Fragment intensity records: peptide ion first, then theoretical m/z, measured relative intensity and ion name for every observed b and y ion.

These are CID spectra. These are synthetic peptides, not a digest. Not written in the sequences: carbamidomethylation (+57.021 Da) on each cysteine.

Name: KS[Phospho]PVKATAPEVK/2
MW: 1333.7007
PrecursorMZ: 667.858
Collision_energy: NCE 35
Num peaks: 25
246.181 34 y2
296.101 11 b2
346.181 2 b6++
422.250 5 y8++
432.223 2 b8++
471.785 1 y9++
472.277 34 y4
492.222 11 b4
520.311 25 y10++
543.314 18 y5
545.271 11 b10++
594.805 32 b11++
603.810 70 y11++
620.317 36 b5
644.361 21 y6
691.354 1 b6
715.398 33 y7
792.402 3 b7
843.493 15 y8
863.439 30 b8
942.562 2 y9
1039.615 100 y10
1089.534 39 b10
1188.602 13 b11
1206.613 3 y11

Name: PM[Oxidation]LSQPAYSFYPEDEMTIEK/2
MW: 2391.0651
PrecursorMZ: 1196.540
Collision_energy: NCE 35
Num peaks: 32
358.180 8 b3
389.239 1 y3
445.212 4 b4
490.287 4 y4
573.270 25 b5
621.328 5 y5
701.316 1 y11++
741.360 4 b7
750.370 12 y6
861.882 1 y14++
865.397 8 y7
904.423 18 b8
910.408 1 y15++
974.438 4 y16++
991.455 7 b9
994.440 3 y8
1074.496 7 y18++
1091.493 100 y9
1138.524 13 b10
1148.013 3 y19++
1254.556 38 y10
1301.587 29 b11
1401.624 16 y11
1488.656 55 y12
1527.682 5 b13
1642.709 7 b14
1651.720 20 y13
1722.757 4 y14
1771.752 3 b15
1819.809 72 y15
1902.792 3 b16
1947.868 4 y16

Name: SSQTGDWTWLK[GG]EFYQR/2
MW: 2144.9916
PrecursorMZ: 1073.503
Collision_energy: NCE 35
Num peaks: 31
303.130 2 b3
404.178 4 b4
461.199 2 b5
466.241 27 y3
576.226 7 b6
613.309 51 y4
642.330 3 y8++
702.831 1 b11++
742.352 98 y5
762.305 9 b7
785.894 9 y10++
843.407 4 y11++
863.353 14 b8
871.918 8 y12++
922.442 23 y13++
984.490 100 y6
986.471 15 y14++
1029.987 5 y15++
1049.432 11 b9
1097.574 74 y7
1162.516 16 b10
1283.653 77 y8
1384.701 61 y9
1404.654 29 b11
1533.697 11 b12
1570.780 40 y10
1680.765 12 b13
1685.807 8 y11
1742.828 13 y12
1843.829 12 b14
1971.887 7 b15

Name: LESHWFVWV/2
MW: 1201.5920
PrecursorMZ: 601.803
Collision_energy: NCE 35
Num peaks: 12
243.134 2 b2
304.166 32 y2
403.234 4 y3
467.225 15 b4
543.264 100 b8++
545.261 4 y8++
550.302 1 y4
653.304 3 b5
800.373 8 b6
899.441 78 b7
960.473 2 y7
1085.520 9 b8

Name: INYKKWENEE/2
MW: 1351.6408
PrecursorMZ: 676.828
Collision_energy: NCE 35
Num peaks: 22
228.134 14 b2
277.103 9 y2
324.197 3 b5++
391.146 22 y3
417.237 10 b6++
481.733 7 y7++
481.758 4 b7++
519.293 13 b4
520.189 13 y4
538.780 12 b8++
563.264 64 y8++
603.301 100 b9++
620.286 90 y9++
647.388 62 b5
706.268 22 y5
833.467 14 b6
834.363 39 y6
962.458 42 y7
1076.552 10 b8
1125.521 28 y8
1205.595 4 b9
1239.564 3 y9

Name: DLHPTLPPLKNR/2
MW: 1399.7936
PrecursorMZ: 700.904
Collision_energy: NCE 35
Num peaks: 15
362.727 1 y6++
366.177 33 b3
469.793 1 y8++
492.779 1 b9++
518.319 18 y9++
564.278 2 b5
586.849 27 y10++
613.848 2 b11++
627.394 2 y5
643.391 21 y11++
677.362 15 b6
724.446 38 y6
837.531 5 y7
938.578 6 y8
1035.631 100 y9

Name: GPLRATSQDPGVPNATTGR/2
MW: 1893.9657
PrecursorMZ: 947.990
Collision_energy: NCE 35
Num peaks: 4
716.369 4 y7
926.469 100 b9
969.511 97 y10
1179.612 3 b12

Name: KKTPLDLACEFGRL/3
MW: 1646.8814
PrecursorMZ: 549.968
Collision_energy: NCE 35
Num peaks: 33
246.650 2 y4++
257.197 4 b2
288.203 4 y2
311.171 3 y5++
342.208 11 b6++
345.224 37 y3
358.245 8 b3
391.187 59 y6++
398.750 15 b7++
426.705 18 y7++
434.269 51 b8++
455.298 2 b4
483.247 23 y8++
492.293 81 y4
514.284 48 b9++
540.761 10 y9++
568.382 5 b5
578.805 37 b10++
621.336 74 y5
645.829 28 y11++
652.339 34 b11++
680.850 5 b12++
683.409 17 b6
696.353 12 y12++
758.901 31 b13++
760.401 12 y13++
781.366 100 y6
796.493 16 b7
852.403 29 y7
867.530 24 b8
965.487 6 y8
1027.560 2 b9
1080.514 2 y9

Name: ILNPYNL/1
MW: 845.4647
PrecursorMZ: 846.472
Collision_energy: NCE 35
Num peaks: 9
246.145 2 y2
341.218 4 b3
409.208 3 y3
438.271 2 b4
506.261 100 y4
601.334 13 b5
620.304 41 y5
715.377 41 b6
733.388 10 y6

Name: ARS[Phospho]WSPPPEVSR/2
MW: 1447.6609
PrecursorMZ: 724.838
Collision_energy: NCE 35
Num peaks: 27
228.146 4 b2
262.151 3 y2
342.687 1 y6++
361.219 9 y3
383.158 1 b6++
391.214 1 y7++
395.144 5 b3
431.684 1 b7++
480.210 4 b8++
490.262 1 y4
544.732 2 b9++
581.223 2 b4
587.315 4 y5
594.266 4 b10++
611.269 2 y10++
637.782 5 b11++
668.255 43 b5
684.367 27 y6
689.319 6 y11++
765.308 2 b6
781.420 100 y7
862.361 2 b7
868.452 14 y8
1054.532 13 y9
1088.456 5 b9
1187.525 3 b10
1221.530 3 y10